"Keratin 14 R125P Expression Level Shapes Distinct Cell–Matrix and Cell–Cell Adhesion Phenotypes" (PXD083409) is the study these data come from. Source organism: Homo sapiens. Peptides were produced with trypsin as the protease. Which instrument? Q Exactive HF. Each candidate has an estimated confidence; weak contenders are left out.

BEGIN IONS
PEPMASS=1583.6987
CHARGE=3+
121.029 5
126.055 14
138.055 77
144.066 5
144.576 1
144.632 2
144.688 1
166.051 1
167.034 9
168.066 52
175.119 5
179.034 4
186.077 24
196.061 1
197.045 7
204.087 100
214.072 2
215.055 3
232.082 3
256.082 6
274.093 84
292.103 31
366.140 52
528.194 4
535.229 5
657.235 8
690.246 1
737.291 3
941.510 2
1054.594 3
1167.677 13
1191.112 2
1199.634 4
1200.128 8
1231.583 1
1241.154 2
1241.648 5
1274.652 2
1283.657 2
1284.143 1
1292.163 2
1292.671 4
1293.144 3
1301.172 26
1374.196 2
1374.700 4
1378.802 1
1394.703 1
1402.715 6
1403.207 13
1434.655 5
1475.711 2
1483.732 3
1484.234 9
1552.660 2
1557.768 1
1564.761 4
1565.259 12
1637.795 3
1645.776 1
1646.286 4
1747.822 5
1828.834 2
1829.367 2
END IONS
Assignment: KIESINQQLLPLGN[Glycan:HexNAc4Hex5Fuc1NeuAc2]ISDNMDR - 90%
Modified residues: an N-glycan of composition HexNAc4Hex5Fuc1NeuAc2 on N14
Chemical formula: C191H318N36O100S
Precursor mass error: +2.5 ppm
Explained intensity: 84%
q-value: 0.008
Protein match: Laminin subunit alpha-3 (LAMA3, Q16787)
Residues: 2352-2372
Organism: Homo sapiens
Matched peaks: 138.055 is oxonium HexNAc fragment, 144.066 is oxonium HexNAc fragment, 168.066 is oxonium HexNAc-2H2O, 175.119 is y1, 186.077 is oxonium HexNAc-H2O, 204.087 is oxonium HexNAc, 274.093 is oxonium NeuAc-H2O, 292.103 is oxonium NeuAc, 366.140 is oxonium HexHexNAc, 528.194 is oxonium Hex2HexNAc, 535.229 is y4, 657.235 is oxonium HexHexNAcNeuAc, 737.291 is y6, 941.510 is b8, 1054.594 is b9, 1167.677 is b10, 1199.634 is Y0(2+), 1200.128 is Y0(2+) M+1, 1231.583 is y11, 1301.172 is Y1(2+), 1374.196 is Y1+Fuc(2+), 1374.700 is Y1+Fuc(2+) M+1, 1402.715 is Y2(2+), 1403.207 is Y2(2+) M+1, 1483.732 is Y3(2+), 1484.234 is Y3(2+) M+1, 1564.761 is Y4(2+), 1565.259 is Y4(2+) M+1, 1645.776 is Y5(2+), 1646.286 is Y5(2+) M+1